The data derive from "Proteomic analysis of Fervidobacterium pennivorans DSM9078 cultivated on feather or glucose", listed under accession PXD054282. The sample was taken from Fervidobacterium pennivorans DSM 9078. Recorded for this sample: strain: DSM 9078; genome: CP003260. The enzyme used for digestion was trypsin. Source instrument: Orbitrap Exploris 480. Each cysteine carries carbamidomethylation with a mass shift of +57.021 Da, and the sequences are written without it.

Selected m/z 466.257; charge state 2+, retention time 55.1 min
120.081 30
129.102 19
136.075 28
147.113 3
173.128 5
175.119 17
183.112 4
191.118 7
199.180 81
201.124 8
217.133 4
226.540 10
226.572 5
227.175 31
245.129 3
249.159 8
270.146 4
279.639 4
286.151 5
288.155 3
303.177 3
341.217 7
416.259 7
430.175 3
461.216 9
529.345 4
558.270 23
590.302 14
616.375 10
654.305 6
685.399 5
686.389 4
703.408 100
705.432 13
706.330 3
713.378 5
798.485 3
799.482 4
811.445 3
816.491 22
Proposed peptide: LLFPPCGK [0.95]
Mods: only the fixed ones
Monoisotopic mass: 930.4997 Da
Explained intensity: 38%
Bonds covered: 4 of 7
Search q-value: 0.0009
Identified fragments:
120.081 30 imm(F)
129.102 19 y1-18
136.075 28 ?
147.113 3 y1
173.128 5 ?
175.119 17 ?
183.112 4 ?
191.118 7 ?
199.180 81 a2
201.124 8 ?
217.133 4 ?
226.540 10 ?
226.572 5 ?
227.175 31 b2
245.129 3 ?
249.159 8 ?
270.146 4 ?
279.639 4 y5^2
286.151 5 ?
288.155 3 ?
303.177 3 ?
341.217 7 ?
416.259 7 ?
430.175 3 ?
461.216 9 y4
529.345 4 ?
558.270 23 y5
590.302 14 ?
616.375 10 ?
654.305 6 ?
685.399 5 ?
686.389 4 ?
703.408 100 ?
705.432 13 ?
706.330 3 ?
713.378 5 ?
798.485 3 ?
799.482 4 ?
811.445 3 ?
816.491 22 ?
Likely co-fragmented peptide: ILSSLLQR (2+, m/z 465.29): y1 175.119, y2 303.177, y3 416.259, y4 529.345, y5 616.375, y6 703.408, y7 816.491